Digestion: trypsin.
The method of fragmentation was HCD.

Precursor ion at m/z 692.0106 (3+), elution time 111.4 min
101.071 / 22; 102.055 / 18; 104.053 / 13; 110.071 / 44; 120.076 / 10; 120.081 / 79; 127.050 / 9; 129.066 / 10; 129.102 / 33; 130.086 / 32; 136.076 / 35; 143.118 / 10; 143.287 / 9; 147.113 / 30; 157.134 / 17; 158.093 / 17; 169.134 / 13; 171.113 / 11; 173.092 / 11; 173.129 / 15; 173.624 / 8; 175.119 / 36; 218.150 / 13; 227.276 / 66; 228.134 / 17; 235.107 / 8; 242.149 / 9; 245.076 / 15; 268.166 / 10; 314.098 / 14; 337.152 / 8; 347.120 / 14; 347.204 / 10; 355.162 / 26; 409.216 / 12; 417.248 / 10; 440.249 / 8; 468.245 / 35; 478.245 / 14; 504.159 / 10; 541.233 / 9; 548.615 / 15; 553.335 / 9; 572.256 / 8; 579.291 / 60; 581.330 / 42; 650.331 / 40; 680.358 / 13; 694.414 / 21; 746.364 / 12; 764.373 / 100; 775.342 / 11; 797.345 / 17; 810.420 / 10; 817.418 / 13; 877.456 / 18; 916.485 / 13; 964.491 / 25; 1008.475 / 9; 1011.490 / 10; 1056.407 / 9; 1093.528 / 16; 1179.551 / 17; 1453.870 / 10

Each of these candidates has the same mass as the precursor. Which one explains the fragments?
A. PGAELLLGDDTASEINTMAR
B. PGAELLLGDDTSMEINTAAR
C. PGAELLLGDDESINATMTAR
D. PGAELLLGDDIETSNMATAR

C. Matched b and y fragment ions: 7 for A, 6 for B, 13 for C and 7 for D.

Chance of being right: 99%
Assigned peaks: 102.055 immonium E, 104.053 immonium M, 158.093 y1-NH3, 175.119 y1, 337.152 b4-H2O, 347.204 y3, 355.162 b4, 440.249 a5, 468.245 b5, 478.245 y4, 553.335 a6, 579.291 y5, 581.330 b6, 650.331 y6, 694.414 b7, 746.364 y7-H2O, 764.373 y7, 877.456 y8, 964.491 y9, 1093.528 y10, 1179.551 b12-H2O